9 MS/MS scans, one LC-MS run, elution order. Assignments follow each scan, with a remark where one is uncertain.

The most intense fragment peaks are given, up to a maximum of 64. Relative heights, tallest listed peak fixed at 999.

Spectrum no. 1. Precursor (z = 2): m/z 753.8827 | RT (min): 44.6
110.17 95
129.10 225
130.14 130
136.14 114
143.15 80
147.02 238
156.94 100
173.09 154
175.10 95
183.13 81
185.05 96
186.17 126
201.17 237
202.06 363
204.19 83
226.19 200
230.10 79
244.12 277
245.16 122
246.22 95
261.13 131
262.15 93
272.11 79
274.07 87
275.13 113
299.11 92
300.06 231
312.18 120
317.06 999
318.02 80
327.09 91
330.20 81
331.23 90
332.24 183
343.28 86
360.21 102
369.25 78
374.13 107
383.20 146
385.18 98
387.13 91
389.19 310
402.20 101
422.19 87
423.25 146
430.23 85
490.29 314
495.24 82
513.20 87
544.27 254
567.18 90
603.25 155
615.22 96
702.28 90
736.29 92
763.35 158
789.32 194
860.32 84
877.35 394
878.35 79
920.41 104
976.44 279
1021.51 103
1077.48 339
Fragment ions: {"b3": 317.06, "y7": 877.35, "b2": 202.06, "y9": 1077.48, "y4": 490.29, "y3": 389.19, "y8": 976.44, "y1": 147.02, "b3-NH3": 300.06, "y1-H2O": 129.10, "y2": 332.24, "y6": 763.35, "y5": 603.25, "a4": 402.20, "b2-NH3": 185.05, "b3-H2O": 299.11, "b5-H2O": 513.20, "b4": 430.23, "y7-NH3": 860.32, "y7 isotope": 878.35}
Possible sequences:
#1 SNDLTVNC[Carbamidomethyl]LTGK[Carbamidomethyl]K [moderate, 70%]
Measured neutral mass: 1505.751 Da

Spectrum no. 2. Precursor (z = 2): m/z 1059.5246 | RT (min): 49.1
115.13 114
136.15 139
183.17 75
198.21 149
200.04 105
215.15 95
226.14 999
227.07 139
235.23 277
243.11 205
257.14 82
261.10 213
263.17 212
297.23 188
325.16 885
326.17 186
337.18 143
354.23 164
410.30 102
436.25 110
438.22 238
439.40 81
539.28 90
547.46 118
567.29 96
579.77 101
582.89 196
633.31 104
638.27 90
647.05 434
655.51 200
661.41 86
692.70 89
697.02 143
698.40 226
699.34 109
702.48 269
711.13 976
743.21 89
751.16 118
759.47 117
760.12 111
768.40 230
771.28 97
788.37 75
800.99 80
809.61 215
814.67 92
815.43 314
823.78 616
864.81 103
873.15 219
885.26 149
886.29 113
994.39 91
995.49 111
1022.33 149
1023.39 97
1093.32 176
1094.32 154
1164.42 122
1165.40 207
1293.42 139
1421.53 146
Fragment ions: none made
Possible sequences: no reliable match
Measured neutral mass: 2117.035 Da

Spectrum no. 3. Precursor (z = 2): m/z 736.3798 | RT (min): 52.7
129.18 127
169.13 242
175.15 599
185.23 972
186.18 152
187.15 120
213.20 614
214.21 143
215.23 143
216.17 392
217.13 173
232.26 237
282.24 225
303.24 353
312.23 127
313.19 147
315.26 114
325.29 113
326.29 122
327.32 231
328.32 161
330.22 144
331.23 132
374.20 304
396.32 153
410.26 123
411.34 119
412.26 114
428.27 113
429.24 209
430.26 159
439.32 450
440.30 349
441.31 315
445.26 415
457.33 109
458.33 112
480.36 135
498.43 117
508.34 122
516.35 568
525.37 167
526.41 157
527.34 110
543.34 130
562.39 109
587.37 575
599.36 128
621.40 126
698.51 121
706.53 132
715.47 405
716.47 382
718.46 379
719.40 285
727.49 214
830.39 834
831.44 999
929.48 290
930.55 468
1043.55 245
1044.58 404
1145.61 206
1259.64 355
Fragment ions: {"a2": 185.23, "y9": 830.39, "b2": 213.20, "y1": 175.15, "y7": 587.37, "y6": 516.35, "y5": 445.26, "y8": 715.47, "y11": 1044.58, "y13": 1259.64, "y3": 303.24, "y4": 374.20, "y10": 929.48, "y2": 232.26, "b3": 327.32, "parent-H2O 2+": 727.49, "y12": 1145.61, "b5-H2O": 525.37, "b5": 543.34, "b4-H2O": 410.26, "b4": 428.27}
Possible sequences:
#1 LVNTN[Deamidated]VDQAAAAAGR [moderate, 80%]
#2 LVN[Deamidated]TNVDQAAAAAGR [very weak, 10%]
These differ only in where the modification sits.
Measured neutral mass: 1470.745 Da

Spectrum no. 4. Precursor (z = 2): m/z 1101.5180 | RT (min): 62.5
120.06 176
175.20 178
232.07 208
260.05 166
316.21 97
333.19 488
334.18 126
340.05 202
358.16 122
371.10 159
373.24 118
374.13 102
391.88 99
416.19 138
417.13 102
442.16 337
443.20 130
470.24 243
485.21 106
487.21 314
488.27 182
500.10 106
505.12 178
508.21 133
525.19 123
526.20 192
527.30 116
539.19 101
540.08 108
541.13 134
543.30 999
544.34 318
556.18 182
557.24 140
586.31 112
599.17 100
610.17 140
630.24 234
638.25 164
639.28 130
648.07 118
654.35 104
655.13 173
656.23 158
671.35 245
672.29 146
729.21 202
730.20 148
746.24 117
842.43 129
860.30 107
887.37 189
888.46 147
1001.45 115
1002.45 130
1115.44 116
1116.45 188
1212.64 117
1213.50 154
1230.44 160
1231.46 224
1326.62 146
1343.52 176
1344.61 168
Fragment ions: {"y5": 543.30, "y3": 333.19, "y5 isotope": 544.34, "y6": 671.35, "b5-H2O": 470.24, "b6-H2O": 630.24, "b7-H2O": 729.21, "y5-NH3": 526.20, "y8": 887.37, "y1": 175.20, "b8-H2O": 842.43, "b6": 648.07, "y11-NH3": 1212.64, "y10": 1115.44, "y9": 1001.45, "b8": 860.30, "y6-NH3": 654.35, "y3-NH3": 316.21}
Possible sequences:
#1 FDGN[Ammonia-loss]AC[Carbamidomethyl]VILNNNSEQPIGTR [moderate, 65%]
Measured neutral mass: 2201.021 Da

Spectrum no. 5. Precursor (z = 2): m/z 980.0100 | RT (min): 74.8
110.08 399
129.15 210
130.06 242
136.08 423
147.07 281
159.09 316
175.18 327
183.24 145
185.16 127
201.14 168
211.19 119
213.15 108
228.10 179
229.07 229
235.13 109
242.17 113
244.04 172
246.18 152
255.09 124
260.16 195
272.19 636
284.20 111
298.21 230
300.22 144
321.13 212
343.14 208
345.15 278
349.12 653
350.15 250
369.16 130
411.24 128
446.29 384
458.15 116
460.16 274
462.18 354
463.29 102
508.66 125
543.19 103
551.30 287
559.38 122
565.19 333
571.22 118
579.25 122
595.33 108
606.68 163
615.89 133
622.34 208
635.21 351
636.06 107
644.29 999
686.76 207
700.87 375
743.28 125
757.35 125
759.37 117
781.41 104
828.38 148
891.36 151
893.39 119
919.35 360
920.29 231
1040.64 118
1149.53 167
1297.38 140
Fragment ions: {"b11 2+": 644.29, "b3": 349.12, "imm(H)": 110.08, "y3": 446.29, "b12 2+": 700.87, "b7": 919.35, "b4": 462.18, "b9 2+": 565.19, "imm(W)": 159.09, "y1": 147.07, "y1-NH3": 130.06, "b7 isotope": 920.29, "a3": 321.13, "y1-H2O": 129.15, "b5": 622.34, "y2": 260.16, "a7": 891.36, "b10 2+": 615.89, "b13 2+": 757.35, "b8 2+": 508.66, "y4": 559.38, "y9": 1040.64, "b6": 759.37, "y2-H2O": 242.17, "b4 isotope": 463.29}
Possible sequences:
#1 [Delta:H(2)C(2)]-NAHIC[Carbamidomethyl]HC[Carbamidomethyl]PITGLIWIK [strong, 85%]
Calculated monoisotopic mass: 1958.0019 Da
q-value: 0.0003
Measured neutral mass: 1958.005 Da

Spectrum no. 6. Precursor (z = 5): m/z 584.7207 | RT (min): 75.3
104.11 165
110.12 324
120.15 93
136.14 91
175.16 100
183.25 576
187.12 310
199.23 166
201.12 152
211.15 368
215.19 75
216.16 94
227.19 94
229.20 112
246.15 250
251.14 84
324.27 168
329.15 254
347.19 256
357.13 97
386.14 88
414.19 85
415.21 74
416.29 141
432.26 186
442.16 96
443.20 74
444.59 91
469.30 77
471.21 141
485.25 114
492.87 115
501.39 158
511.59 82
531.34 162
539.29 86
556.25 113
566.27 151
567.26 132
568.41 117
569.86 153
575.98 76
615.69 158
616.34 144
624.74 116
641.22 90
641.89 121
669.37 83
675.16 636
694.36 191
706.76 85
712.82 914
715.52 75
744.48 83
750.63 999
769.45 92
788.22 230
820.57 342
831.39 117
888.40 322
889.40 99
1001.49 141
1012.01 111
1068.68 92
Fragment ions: {"y21 3+": 750.63, "y20 3+": 712.82, "y19 3+": 675.16, "y23 3+": 820.57, "imm(H)": 110.12, "y8": 888.40, "b3": 347.19, "b3-H2O": 329.15, "b2": 246.15, "y6": 694.36, "y4": 432.26, "imm(M)": 104.11, "y5": 531.34, "y9 2+": 501.39, "y10 2+": 569.86, "y9": 1001.49, "y7 2+": 416.29, "y7": 831.39, "y19 2+": 1012.01, "y1": 175.16, "y8 isotope": 889.40, "y20 2+": 1068.68, "imm(Y)": 136.14, "b5-H2O": 539.29}
Possible sequences:
#1 MNTLPIILTGDRPTGSLHLGHYVGSLR as its M+1 isotope [very strong, 99%]
Calculated monoisotopic mass: 2917.5596 Da
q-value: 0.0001
Measured neutral mass: 2918.567 Da (M+1 peak)

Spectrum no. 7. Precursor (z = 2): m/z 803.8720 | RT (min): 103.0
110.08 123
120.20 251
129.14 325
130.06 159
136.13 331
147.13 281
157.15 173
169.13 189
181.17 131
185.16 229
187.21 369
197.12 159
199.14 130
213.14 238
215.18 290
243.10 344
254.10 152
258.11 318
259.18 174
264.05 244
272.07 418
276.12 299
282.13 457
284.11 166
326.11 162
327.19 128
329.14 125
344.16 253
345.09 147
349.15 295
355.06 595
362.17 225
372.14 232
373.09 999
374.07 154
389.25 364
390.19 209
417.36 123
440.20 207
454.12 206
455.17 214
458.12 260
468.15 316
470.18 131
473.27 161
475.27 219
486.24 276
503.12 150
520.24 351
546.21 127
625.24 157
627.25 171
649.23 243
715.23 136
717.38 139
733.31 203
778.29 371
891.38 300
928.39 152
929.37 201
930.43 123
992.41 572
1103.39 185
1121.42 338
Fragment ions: {"b3": 373.09, "b3-H2O": 355.06, "y8": 992.41, "b2": 272.07, "y6": 778.29, "y3": 389.25, "y4": 520.24, "y9": 1121.42, "y1-H2O": 129.14, "y2-H2O": 258.11, "b4-H2O": 468.15, "y7": 891.38, "y2": 276.12, "y1": 147.13, "b4": 486.24, "a4": 458.12, "y5": 649.23, "y3-NH3": 372.14, "b3 isotope": 374.07, "b2-H2O": 254.10}
Possible sequences:
#1 [Glu->pyro-Glu]-EC[Carbamidomethyl]TLETLEEMLEK [moderate, 75%]
Measured neutral mass: 1605.729 Da

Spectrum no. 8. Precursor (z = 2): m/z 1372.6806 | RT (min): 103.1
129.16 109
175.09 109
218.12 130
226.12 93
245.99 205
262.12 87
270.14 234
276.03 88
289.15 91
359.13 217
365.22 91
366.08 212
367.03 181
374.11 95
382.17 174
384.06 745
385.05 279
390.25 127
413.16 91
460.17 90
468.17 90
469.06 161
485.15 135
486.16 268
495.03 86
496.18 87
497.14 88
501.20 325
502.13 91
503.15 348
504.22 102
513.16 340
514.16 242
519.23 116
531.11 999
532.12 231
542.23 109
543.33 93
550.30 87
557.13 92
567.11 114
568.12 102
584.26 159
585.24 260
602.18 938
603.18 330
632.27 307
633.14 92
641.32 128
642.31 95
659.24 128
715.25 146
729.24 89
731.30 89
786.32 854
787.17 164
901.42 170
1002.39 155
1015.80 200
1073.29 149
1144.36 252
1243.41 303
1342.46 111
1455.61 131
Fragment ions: {"b4": 531.11, "b5": 602.18, "b3": 384.06, "a4": 503.15, "b4-H2O": 513.16, "b5 isotope": 603.18, "y5-H2O": 501.20, "y6": 632.27, "b3 isotope": 385.05, "b5-NH3": 585.24, "b2": 270.14, "b4 isotope": 532.12, "b3-H2O": 366.08, "b5-H2O": 584.26, "b6": 715.25, "y2": 218.12, "y4": 390.25, "y5": 519.23, "y6 isotope": 633.14, "y3": 289.15, "y7": 731.30}
Possible sequences:
#1 [Delta:H(2)C(2)]-ENNFALPAVNC[Carbamidomethyl]VGTDSINAVLETAAK [weak, 40%]
Measured neutral mass: 2743.347 Da

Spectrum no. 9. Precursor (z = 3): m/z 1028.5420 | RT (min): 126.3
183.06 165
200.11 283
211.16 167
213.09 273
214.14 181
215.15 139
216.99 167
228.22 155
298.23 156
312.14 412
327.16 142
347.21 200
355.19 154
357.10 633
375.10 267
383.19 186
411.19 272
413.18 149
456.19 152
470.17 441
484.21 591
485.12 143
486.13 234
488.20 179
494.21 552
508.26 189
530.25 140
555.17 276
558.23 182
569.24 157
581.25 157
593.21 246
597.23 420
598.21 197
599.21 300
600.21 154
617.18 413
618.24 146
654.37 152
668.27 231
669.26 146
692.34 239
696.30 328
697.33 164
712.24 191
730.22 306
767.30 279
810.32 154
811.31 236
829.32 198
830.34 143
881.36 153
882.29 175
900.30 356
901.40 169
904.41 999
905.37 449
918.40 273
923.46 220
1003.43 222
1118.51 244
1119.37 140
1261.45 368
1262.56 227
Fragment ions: none made
Possible sequences: no peptide assigned
Measured neutral mass: 3082.604 Da

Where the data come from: Biological source: Salmonella phage SPN3US. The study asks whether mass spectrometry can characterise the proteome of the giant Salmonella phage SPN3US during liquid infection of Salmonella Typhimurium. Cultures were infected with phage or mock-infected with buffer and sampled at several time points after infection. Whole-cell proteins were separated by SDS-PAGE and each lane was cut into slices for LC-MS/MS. The sample: material: cells; medium: M9CA medium with glucose. Proteolysis: trypsin. Analysis was carried out on Orbitrap Fusion Lumos. Fragment masses are of low resolution, good to about 0.5 m/z.